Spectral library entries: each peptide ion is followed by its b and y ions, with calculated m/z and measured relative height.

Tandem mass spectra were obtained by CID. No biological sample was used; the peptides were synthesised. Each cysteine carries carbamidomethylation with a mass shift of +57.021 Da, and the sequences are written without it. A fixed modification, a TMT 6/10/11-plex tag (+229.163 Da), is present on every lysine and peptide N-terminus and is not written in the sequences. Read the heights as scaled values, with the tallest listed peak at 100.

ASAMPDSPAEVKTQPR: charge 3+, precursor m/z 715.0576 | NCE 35
272.172 2 y2
301.207 3 b1
388.239 4 b2
429.772 1 y5^2
459.276 11 b3
479.306 8 y6^2
501.278 3 y4
543.827 3 y7^2
579.346 2 y8^2
590.317 24 b4
627.872 11 y9^2
671.388 100 y10^2
687.370 2 b5
777.428 14 y12^2
802.397 55 b6
821.947 6 b12^2
842.948 7 y13^2
858.536 4 y5
872.471 4 b13^2
878.467 5 y14^2
889.429 7 b7
921.983 7 y15^2
936.500 10 b14^2
957.604 12 y6
985.027 6 b15^2
986.481 1 b8
1086.647 2 y7
1157.684 1 y8
1186.561 5 b10
1254.737 2 y9
1341.769 2 y10
1553.849 2 y12

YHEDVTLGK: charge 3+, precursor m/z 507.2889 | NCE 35
273.694 1 y3^2
324.218 2 y4^2
330.171 2 b3^2
376.276 10 y1
387.685 20 b4^2
393.234 1 b1
433.297 100 y2
437.219 51 b5^2
487.743 72 b6^2
495.787 4 y7^2
530.292 12 b2
544.285 31 b7^2
546.381 32 y3
564.317 3 y8^2
572.795 15 b8^2
647.429 25 y4
746.497 4 y5
774.362 2 b4
861.524 1 y6
873.430 5 b5
974.478 1 b6

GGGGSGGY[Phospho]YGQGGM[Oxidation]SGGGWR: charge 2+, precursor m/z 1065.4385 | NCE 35
344.213 11 b2
361.198 18 y2
401.235 20 b3
418.220 11 y3
458.256 23 b4
475.241 32 y4
532.263 47 y5
545.288 45 b5
602.310 29 b6
614.762 3 y12^2
619.295 49 y6
659.331 27 b7
736.277 3 y13^2
764.787 3 y14^2
766.330 17 y7
793.298 23 y15^2
823.352 31 y8
836.814 4 y16^2
865.325 16 y17^2
880.373 96 y9
902.361 54 b8
922.346 54 y19^2
1008.432 86 y10
1122.445 69 b10
1228.516 33 y12
1250.504 100 b11
1307.526 53 b12
1364.547 47 b13
1471.546 16 y13
1511.582 31 b14
1528.568 14 y14
1585.589 21 y15
1598.614 3 b15
1655.636 29 b16
1672.621 15 y16
1712.657 6 b17
1729.642 17 y17
1769.679 11 b18
1786.664 4 y18
1843.685 13 y19
1955.758 30 b19

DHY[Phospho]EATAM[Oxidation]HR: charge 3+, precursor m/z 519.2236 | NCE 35
175.119 14 y1
230.110 5 y3^2
241.632 8 b2^2
265.629 2 y4^2
312.178 13 y2
316.153 10 y5^2
345.197 14 b1
351.671 9 y6^2
363.147 30 b3^2
416.193 5 y7^2
427.668 90 b4^2
459.213 24 y3
463.186 98 b5^2
482.256 44 b2
513.710 100 b6^2
530.250 27 y4
537.707 11 y8^2
549.229 11 b7^2
606.237 13 y9^2
622.746 8 b8^2
631.298 39 y5
691.276 17 b9^2
702.335 30 y6
725.286 5 b3
831.378 10 y7
854.328 8 b4
925.365 7 b5
1074.407 2 y8
1097.450 1 b7
1244.486 2 b8

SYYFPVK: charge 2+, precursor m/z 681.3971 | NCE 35
317.202 13 b1
376.276 32 y1
475.344 4 y2
480.266 24 b2
572.397 100 y3
643.329 56 b3
719.465 42 y4
790.397 67 b4
882.529 28 y5
887.450 4 b5
986.518 18 b6
1045.592 19 y6

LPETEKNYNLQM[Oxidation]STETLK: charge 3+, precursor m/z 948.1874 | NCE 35
343.254 33 b1
376.276 22 y1
489.360 11 y2
569.350 11 b3
590.407 22 y3
635.874 11 b7^2
717.406 11 b8^2
719.450 11 y4
774.427 56 b9^2
799.440 11 b5
820.498 22 y5
830.969 44 b10^2
894.998 100 b11^2
907.530 33 y6
968.516 22 b12^2
1054.565 11 y7
1127.077 11 b15^2
1137.606 22 y15^2
1177.601 11 b16^2
1250.654 100 y17^2

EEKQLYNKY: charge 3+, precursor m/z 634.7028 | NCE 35
359.213 17 b1
408.726 17 y4^2
423.260 29 b3^2
487.290 100 b4^2
488.255 50 b2
539.339 29 y2
543.832 92 b5^2
625.363 46 b6^2
653.382 54 y3
682.385 54 b7^2
707.927 67 y7^2
772.448 54 y8^2
816.445 79 y4
929.529 33 y5
973.572 4 b4
1057.588 8 y6
1086.656 4 b5
1249.719 4 b6
1363.762 4 b7

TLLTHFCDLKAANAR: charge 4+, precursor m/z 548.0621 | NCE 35
360.199 1 y3
398.250 29 b5^2
416.562 1 y9^3
430.269 7 y6^2
431.236 2 y4
444.302 6 b2
465.585 4 y10^3
471.784 9 b6^2
486.811 38 y7^2
502.273 5 y5
511.272 31 y11^3
557.386 9 b3
563.325 9 b10^3
587.004 8 b11^3
609.313 17 b8^2
610.683 4 b12^3
620.344 2 y14^3
624.340 70 y9^2
648.697 10 b13^3
658.434 29 b4
665.855 2 b9^2
672.376 5 b14^3
697.874 100 y10^2
766.404 9 y11^2
795.493 6 b5
816.928 2 y12^2

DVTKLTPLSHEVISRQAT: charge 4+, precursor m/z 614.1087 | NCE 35
444.266 1 b2
451.789 4 b4^2
475.262 2 y4
508.331 14 b5^2
517.648 7 b10^3
517.954 10 y14^3
520.778 4 y9^2
545.313 2 b3
558.855 22 b6^2
560.663 100 b11^3
562.294 12 y5
564.294 4 y10^2
593.685 14 b12^3
631.380 7 b13^3
637.040 2 y15^3
660.391 2 b14^3
663.924 25 b8^2
669.362 2 y12^2
675.378 20 y6
703.746 3 y17^3
707.440 46 b9^2
712.424 6 b15^3
755.111 6 b16^3
774.447 28 y7
775.969 15 b10^2
776.428 5 y14^2
778.790 11 b17^3
840.490 1 b11^2
903.489 14 y8
1040.548 1 y9

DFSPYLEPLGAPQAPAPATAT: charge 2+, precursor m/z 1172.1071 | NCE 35
460.240 8 y5
492.266 1 b2
579.298 3 b3
628.330 15 y7
699.367 7 y8
839.414 3 b5
924.479 98 y10
952.498 15 b6
995.516 6 y11
1052.537 11 y12
1081.540 58 b7
1262.674 49 y14
1291.677 14 b9
1348.699 8 b10
1391.717 11 y15
1419.736 100 b11
1504.801 2 y16
1644.847 7 b13
1715.884 23 b14
1764.917 3 y18
1883.974 14 b16

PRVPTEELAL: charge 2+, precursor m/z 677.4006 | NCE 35
455.271 8 b6^2
483.324 1 b2
519.793 43 b7^2
576.335 71 b8^2
582.393 3 b3
611.853 100 b9^2
772.409 1 y7
909.536 2 b6
1038.578 10 b7
1151.662 6 b8
1222.699 1 b9

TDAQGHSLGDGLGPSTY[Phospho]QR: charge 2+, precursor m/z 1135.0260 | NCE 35
446.245 16 b2
517.282 3 b3
546.207 2 y3
645.341 8 b4
647.255 1 y4
702.362 3 b5
715.819 1 y13^2
734.287 2 y5
812.859 2 y15^2
831.340 10 y6
839.421 9 b6
888.361 16 y7
912.407 3 y17^2
926.453 5 b7
969.921 1 y18^2
1001.445 3 y8
1039.537 8 b8
1047.970 2 b18^2
1058.467 100 y9
1096.558 8 b9
1173.494 2 y10
1211.585 93 b10
1230.515 8 y11
1268.607 2 b11
1343.599 4 y12
1381.691 11 b12
1430.631 7 y13
1438.712 9 b13
1567.690 2 y14
1624.712 5 y15
1823.807 8 y17